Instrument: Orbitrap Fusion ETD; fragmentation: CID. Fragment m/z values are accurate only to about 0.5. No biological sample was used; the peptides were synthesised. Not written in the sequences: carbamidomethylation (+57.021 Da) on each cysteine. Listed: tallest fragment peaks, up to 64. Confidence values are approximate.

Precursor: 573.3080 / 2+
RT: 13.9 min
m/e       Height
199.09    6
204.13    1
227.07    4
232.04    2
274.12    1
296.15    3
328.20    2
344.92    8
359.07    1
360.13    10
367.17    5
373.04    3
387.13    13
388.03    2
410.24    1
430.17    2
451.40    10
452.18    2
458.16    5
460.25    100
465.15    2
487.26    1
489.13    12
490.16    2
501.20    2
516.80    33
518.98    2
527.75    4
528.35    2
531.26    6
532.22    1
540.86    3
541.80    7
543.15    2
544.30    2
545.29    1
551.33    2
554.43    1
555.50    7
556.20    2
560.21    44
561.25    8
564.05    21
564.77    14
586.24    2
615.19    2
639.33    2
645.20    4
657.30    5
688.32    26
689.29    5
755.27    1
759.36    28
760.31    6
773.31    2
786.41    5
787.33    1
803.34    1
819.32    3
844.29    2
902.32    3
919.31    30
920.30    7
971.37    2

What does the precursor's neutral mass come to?
A neutral mass of 1144.601 Da follows from (m/z − 1.00728) × 2.

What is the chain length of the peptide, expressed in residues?
Peptide length = 10 residues.

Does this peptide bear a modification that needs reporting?
No.

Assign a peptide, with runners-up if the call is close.
ILCAKAENAR (99%)

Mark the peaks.
199.09 (a2), 227.07 (b2), 360.13 (y3), 387.13 (b3), 388.03 (b3 M+1), 451.40 (y8-H2O^2), 458.16 (b4), 460.25 (y8^2), 489.13 (y4), 490.16 (y4 M+1), 516.80 (y9^2), 560.21 (y5), 561.25 (y5 M+1), 564.05 (p-H2O^2), 657.30 (b6), 688.32 (y6), 689.29 (y6 M+1), 759.36 (y7), 760.31 (y7 M+1), 786.41 (b7), 787.33 (b7 M+1), 902.32 (y8-NH3), 919.31 (y8), 920.30 (y8 M+1), 971.37 (b9)

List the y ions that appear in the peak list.
y3, y4, y5, y6, y7, y8 and y9.

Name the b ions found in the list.
b2, b3, b4, b6, b7 and b9.

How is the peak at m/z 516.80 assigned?
m/z 516.80 is due to y9^2, that is, the last 9 residues (LCAKAENAR), charge 2+.